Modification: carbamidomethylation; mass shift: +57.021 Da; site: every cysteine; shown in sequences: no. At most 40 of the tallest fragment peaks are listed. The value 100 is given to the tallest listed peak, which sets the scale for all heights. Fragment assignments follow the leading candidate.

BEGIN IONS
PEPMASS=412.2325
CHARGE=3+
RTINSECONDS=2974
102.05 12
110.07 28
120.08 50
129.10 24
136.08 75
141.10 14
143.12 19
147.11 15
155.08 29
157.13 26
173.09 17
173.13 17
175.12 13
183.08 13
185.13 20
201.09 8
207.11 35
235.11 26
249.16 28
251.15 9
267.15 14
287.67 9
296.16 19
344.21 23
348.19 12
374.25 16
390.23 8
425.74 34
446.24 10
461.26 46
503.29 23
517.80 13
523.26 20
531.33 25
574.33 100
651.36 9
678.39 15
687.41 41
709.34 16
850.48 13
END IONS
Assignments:
* 147.11 = y1 +K
* 374.25 = y3 +AR
* 503.29 = y4 +E
* 574.33 = y5 +A
* 287.67 = y5^2
* 687.41 = y6 +I
* 344.21 = y6^2
* 850.48 = y7 +Y
* 425.74 = y7^2
* 461.26 = y8^2 +A
* 517.80 = y9^2 +L
* 201.09 = b2 +EA
* 129.10 = y1-H2O
* 183.08 = b2-H2O
* 296.16 = b3-H2O
* 102.05 = a1
* 173.09 = a2
* 157.13 = int AL-CO
* 185.13 = int AL
* 207.11 = int AY-CO
* 235.11 = int AY
* 348.19 = int LAY
* 136.08 = imm Y
ID: EALAYIAEARK
Confidence: 99%
PTMs: none
Monoisotopic mass: 1233.6717 Da
Matched intensity: 66%
Bonds covered: 8 of 10
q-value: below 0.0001
Observed mass: 1233.676 Da
Residues the ladder does not order: E1-A2, A9-R10

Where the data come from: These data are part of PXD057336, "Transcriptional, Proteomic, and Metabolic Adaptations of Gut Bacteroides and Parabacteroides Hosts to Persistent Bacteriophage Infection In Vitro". The enzyme used for digestion was trypsin. Fragmentation: HCD; instrument: Orbitrap Exploris 480.